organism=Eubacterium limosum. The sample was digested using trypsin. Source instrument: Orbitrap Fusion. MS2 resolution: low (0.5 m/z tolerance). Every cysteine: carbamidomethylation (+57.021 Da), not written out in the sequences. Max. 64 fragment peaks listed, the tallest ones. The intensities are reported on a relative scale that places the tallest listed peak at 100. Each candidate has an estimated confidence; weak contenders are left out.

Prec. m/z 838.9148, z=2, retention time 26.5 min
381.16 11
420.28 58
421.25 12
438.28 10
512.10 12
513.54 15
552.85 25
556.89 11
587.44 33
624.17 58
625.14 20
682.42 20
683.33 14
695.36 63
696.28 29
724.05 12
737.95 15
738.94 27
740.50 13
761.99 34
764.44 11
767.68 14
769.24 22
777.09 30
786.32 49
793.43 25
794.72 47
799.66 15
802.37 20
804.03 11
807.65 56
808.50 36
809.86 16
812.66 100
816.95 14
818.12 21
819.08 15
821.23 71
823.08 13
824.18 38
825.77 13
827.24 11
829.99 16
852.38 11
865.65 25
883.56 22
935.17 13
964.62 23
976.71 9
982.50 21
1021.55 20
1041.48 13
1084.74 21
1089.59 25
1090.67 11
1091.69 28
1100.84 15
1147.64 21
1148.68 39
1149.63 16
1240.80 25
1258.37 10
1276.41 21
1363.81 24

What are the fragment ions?
y4 at 420.28, y6 +GF at 624.17, y7 +A at 695.36, y8 +V at 794.72, y9 +A at 865.65, y12 +GPQ at 1147.64, y14 +SE at 1363.81, b6 at 587.44, b8 +PQ at 812.66, b9 +A at 883.56, b10 +V at 982.50, b10-H2O at 964.62, b13-NH3 at 1240.80, parent-H2O(2+) at 829.99, y4 M+1 at 421.25, y6 M+1 at 625.14, y7 M+1 at 696.28

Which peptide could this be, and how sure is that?
EAISEGPQAVAGFSSAR
Match probability: 0.99
Lower-ranked matches: none close

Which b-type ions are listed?
b6, b8, b9 and b10.

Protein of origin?
Formate dehydrogenase subunit alpha (fdhF, A0ABT5UUH0), residues 306 to 322 (shared; other genes: 2).

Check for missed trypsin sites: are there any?
No, none.